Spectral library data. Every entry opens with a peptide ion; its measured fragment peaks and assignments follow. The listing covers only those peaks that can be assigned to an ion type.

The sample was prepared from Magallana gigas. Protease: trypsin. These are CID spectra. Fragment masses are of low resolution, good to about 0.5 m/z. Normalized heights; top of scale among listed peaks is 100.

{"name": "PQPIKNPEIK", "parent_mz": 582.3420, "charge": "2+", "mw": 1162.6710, "mz": [198.15,226.19,260.24,436.28,470.03,486.43,524.83,600.46,660.47,661.56,728.51,729.54,886.51,904.52,905.50,920.57,921.51,938.56,939.59,1017.60,1018.59], "int": [2,18,5,2,16,2,3,5,2,1,4,1,2,14,5,3,2,100,36,3,1], "annotation": ["a(2)","b(2)","y(2)","b(4)","y(8)^2","y(4)","y(9)-18^2","y(5)","b(6)-18","b(6)-18 M+1","y(6)","y(6) M+1","b(8)-18","b(8)","b(8) M+1","y(8)-18","y(8)-18 M+1","y(8)","y(8) M+1","b(9)","b(9) M+1"]}
Certainty: very high, 99%

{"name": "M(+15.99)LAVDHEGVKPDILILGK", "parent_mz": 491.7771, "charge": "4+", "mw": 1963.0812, "mz": [233.12,261.08,317.24,430.34,545.31,569.04,577.12,606.76,641.47], "int": [7,5,3,5,27,100,7,14,5], "annotation": ["a(2)","b(2)","y(3)","y(4)","y(15)^3","y(16)^3","y(11)^2","b(17)^3 or y(17)^3","y(12)^2"]}
Certainty: very high, 99%